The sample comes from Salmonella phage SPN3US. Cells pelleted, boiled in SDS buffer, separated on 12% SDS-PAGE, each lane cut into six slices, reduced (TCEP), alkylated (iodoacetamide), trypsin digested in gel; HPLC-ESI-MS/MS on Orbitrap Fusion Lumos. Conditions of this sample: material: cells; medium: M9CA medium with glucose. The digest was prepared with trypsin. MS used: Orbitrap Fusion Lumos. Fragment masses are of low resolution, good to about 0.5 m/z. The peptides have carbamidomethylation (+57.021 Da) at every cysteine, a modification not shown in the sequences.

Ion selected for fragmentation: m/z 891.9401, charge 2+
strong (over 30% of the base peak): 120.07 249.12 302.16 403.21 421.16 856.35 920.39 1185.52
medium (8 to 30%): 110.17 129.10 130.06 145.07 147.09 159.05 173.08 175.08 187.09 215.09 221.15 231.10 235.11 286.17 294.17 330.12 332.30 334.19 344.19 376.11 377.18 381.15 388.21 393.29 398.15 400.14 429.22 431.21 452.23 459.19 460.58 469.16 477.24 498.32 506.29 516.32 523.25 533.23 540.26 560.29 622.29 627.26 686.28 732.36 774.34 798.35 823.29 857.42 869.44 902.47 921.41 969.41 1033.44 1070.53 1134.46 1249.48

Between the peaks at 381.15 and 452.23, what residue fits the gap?
Subtraction gives 71.08, which matches the residue mass of alanine (A) (71.04).

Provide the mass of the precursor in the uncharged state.
1781.866 Da, where the mass equals 2 times (m/z − 1.00728).

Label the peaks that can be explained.
147.09 (y1 +K); 294.17 (y2 +M(ox)); 381.15 (y3 +S); 452.23 (y4 +A); 523.25 (y5 +A); 686.28 (y6 +Y); 823.29 (y7 +H); 920.39 (y8 +P); 1033.44 (y9 +L); 1134.46 (y10 +T); 1249.48 (y11 +D); 856.35 (y15^2); 173.08 (b2 +AT); 421.16 (b4 +FT); 129.10 (y1-H2O); 302.16 (b3-H2O); 403.21 (b4-H2O); 516.32 (b5-H2O); 732.36 (b7-H2O); 145.07 (a2); 506.29 (a5); 110.17 (H immonium); 120.07 (F immonium); 921.41 (y8 M+1)

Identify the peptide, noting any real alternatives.
ATFTIDTLPHYAASM(ox)K
How sure: 99%

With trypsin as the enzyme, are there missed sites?
Count: 0.

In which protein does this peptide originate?
Putative radical SAM superfamily protein 1 (SPN3US_0163, G5DEQ6), residues 173 to 188.

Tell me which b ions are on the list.
b2 and b4.

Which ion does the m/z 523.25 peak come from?
The ion y5 gives the peak at m/z 523.25; it corresponds to the last 5 residues (AASMK), charge 1+.